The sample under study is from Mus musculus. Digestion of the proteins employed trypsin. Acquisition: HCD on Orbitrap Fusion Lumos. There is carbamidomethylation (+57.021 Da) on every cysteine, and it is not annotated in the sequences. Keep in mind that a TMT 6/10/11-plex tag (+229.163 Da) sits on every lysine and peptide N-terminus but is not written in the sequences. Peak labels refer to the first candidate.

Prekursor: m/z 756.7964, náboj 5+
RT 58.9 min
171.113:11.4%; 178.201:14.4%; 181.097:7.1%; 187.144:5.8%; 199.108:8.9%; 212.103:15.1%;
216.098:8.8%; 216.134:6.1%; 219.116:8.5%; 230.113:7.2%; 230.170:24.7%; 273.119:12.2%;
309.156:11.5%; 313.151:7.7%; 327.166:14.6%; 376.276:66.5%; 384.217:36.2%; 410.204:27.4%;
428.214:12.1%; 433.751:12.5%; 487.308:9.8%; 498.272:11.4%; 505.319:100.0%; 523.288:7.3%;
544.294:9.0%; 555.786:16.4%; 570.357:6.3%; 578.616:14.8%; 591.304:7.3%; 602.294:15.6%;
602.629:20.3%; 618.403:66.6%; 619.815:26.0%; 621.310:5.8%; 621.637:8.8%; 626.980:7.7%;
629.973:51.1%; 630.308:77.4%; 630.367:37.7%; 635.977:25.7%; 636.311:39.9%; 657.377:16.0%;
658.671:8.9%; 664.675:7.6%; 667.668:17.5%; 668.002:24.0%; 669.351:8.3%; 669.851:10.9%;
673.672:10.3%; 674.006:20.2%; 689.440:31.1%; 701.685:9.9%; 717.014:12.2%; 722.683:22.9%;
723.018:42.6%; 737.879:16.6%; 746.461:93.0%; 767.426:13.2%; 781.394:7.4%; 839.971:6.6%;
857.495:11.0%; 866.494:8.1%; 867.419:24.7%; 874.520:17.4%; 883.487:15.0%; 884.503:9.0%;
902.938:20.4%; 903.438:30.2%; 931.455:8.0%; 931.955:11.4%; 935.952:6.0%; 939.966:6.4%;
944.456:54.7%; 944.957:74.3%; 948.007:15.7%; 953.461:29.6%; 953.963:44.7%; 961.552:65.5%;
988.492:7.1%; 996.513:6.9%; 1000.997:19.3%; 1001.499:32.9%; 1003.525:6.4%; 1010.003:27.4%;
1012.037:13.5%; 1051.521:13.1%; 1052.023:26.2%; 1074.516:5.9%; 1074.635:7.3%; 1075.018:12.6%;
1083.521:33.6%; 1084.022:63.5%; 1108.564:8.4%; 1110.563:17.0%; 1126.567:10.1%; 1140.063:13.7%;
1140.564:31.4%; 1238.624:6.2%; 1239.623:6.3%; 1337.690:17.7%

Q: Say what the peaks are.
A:
376.28  y1+ +K
505.32  y2+ +E
618.40  y3+ +I
689.44  y4+ +A
746.46  y5+ +G
874.52  y6+ +Q
961.55  y7+ +S
1074.64  y8+ +I
630.37  b4+
767.43  b5+ +H
384.22  b5++
866.49  b6+ +V
433.75  b6++
498.27  b7++ +E
1110.56  b8+ +D
555.79  b8++
591.30  b9++ +A
1238.62  b10+ +G
619.82  b10++
1337.69  b11+ +V
669.35  b11++
737.88  b12++ +H
781.39  b13++ +S
867.42  b15++ +GD
578.62  b15+++
902.94  b16++ +A
602.29  b16+++
953.46  b17++ +T
635.98  b17+++
1010.00  b18++ +L
673.67  b18+++
1083.52  b19++ +M[Oxidation]
722.68  b19+++
1140.06  b20++ +L
487.31  y2-H2O+
857.50  y6-NH3+
944.46  b17-H2O++
1001.00  b18-H2O++
1074.52  b19-H2O++
171.11  internal PT-CO
181.10  internal PT-H2O
199.11  internal PT
212.10  internal TQ-H2O
216.10  internal SQ
230.11  internal TQ
273.12  internal SQG
309.16  internal PTQ-H2O
327.17  internal PTQ
428.21  internal PTQT
230.17  tag ion
602.63  b16+++ isotope
636.31  b17+++ isotope
669.85  b11++ isotope
674.01  b18+++ isotope
723.02  b19+++ isotope
903.44  b16++ isotope
944.96  b17-H2O++ isotope
953.96  b17++ isotope
1001.50  b18-H2O++ isotope
1075.02  b19-H2O++ isotope
1084.02  b19++ isotope
1140.56  b20++ isotope
1239.62  b10+ isotope

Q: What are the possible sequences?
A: AISEHVEDAGVHSGDATLM[Oxidation]LPTQTISQGAIEK [firm]

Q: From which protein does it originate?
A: Carbamoyl-phosphate synthase [ammonia], mitochondrial (Cps1, Q8C196), residues 1191 to 1222.